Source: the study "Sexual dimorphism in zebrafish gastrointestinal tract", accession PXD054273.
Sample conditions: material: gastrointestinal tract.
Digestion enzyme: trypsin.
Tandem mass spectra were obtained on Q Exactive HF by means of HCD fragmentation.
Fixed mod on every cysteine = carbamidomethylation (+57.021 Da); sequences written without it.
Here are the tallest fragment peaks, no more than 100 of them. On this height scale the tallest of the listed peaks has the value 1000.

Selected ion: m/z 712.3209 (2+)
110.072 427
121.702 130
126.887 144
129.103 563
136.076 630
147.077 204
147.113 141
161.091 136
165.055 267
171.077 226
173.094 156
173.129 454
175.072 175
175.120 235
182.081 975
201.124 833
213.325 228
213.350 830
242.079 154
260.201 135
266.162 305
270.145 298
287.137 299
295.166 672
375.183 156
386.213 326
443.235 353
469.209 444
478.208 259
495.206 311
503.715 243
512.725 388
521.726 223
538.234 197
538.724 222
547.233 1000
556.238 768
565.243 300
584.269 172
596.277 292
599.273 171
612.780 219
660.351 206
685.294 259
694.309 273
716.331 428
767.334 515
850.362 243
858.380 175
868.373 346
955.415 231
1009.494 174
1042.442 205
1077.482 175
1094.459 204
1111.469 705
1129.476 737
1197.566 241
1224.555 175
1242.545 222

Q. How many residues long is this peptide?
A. A total of 12 residues.

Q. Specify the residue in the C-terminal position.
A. Y (tyrosine).

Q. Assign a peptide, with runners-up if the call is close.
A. HKDEEQTSSSLY, probability 0.99

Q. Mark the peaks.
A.
182.08 → y1
295.17 → y2
266.16 → b2
767.33 → b6
868.37 → b7
955.42 → b8
478.21 → b8²⁺
1042.44 → b9
521.73 → b9²⁺
1129.48 → b10
565.24 → b10²⁺
850.36 → b7-H2O
469.21 → b8-H2O²⁺
512.73 → b9-H2O²⁺
1111.47 → b10-H2O
556.24 → b10-H2O²⁺
1224.56 → b11-H2O
612.78 → b11-H2O²⁺
147.08 → int SS-CO
173.13 → int SL-CO
175.07 → int SS
201.12 → int SL
110.07 → Imm-H
136.08 → Imm-Y

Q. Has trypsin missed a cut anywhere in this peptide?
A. It contains 1, located after K2.